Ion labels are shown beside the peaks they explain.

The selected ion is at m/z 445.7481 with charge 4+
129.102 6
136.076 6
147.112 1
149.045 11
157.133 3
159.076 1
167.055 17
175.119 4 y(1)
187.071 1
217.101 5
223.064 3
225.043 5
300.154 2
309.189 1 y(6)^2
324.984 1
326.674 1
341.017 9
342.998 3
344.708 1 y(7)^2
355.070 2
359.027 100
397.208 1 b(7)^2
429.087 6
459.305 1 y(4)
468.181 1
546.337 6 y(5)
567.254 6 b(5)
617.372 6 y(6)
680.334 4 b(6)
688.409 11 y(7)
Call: VSHQDILDAIAASGVKR (0.99)
Elemental formula: C76H130N24O25 | Precursor mass error: -0.3 ppm | Backbone bonds with an ion: 8 of 16 | From protein: Phenylalanine--tRNA ligase beta subunit (pheT, Q8CWX2) | Taxon: Streptococcus mutans

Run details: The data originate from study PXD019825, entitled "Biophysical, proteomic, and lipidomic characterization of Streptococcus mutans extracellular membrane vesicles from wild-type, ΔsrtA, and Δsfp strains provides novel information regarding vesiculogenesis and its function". The analysed material came from Streptococcus mutans serotype C. Conditions of this sample: material: cytoplasmic membrane; medium: Terleckyj defined medium; genotype: sfp deletion. Digestion enzyme: trypsin. Mass spectrometer used: Q Exactive HF.